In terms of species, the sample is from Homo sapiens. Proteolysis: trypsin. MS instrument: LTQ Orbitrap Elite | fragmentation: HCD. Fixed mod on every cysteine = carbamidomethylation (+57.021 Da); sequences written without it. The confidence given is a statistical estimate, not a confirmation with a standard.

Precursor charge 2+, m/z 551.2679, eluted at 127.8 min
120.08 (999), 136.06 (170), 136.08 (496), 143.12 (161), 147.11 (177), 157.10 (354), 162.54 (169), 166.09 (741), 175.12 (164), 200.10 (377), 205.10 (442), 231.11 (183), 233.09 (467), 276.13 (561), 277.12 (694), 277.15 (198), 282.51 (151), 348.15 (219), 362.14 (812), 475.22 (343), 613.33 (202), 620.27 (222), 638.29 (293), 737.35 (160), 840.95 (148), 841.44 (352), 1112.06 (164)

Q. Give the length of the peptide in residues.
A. 9 amino acid residues.

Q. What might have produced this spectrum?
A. TMEIYVAQF [near certain, 99%]

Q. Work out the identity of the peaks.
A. [(120.08, "imm F"), (362.14, "b3"), (166.09, "y1"), (277.12, "y2-NH3"), (276.13, "y2-H2O"), (136.08, "imm Y"), (233.09, "b2"), (205.10, "a2"), (200.10, "internal AQ"), (475.22, "b4"), (638.29, "b5"), (620.27, "b5-H2O"), (348.15, "y3-NH3"), (277.15, "internal IY"), (737.35, "b6")]

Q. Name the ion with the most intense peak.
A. The m/z 120.08 peak is imm F, meaning the immonium ion of phenylalanine.